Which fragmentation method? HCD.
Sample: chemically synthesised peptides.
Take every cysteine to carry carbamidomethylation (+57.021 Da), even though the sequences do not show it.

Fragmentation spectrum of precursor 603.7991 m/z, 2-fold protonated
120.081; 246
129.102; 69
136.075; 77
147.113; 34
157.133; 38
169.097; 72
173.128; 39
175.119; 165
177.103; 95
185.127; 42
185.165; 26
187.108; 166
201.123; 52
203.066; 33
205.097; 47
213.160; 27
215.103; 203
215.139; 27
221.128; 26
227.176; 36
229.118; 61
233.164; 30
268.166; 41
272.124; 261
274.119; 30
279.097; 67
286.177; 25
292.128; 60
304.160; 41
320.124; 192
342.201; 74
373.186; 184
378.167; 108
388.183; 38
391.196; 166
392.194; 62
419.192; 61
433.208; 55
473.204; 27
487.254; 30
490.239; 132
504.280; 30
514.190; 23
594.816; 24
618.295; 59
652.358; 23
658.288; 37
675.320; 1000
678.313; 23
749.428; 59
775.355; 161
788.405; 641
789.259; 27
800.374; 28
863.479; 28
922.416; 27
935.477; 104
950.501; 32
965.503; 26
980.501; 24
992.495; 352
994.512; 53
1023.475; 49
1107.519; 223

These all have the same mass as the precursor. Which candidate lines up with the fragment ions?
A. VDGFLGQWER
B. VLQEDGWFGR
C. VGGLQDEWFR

VDGFLGQWER, listed as A.

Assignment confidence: secure
Peak assignments: {"120.081": "immonium F", "175.119": "y1", "177.103": "int(GF-CO)", "187.108": "a2", "205.097": "int(GF)", "215.103": "b2", "272.124": "b3", "304.160": "y2", "320.124": "int(DGF)", "391.196": "a4", "419.192": "b4", "433.208": "int(DGFL)", "490.239": "y3", "618.295": "y4", "658.288": "y5-NH3", "675.320": "y5", "788.405": "y6", "935.477": "y7", "992.495": "y8", "1107.519": "y9"}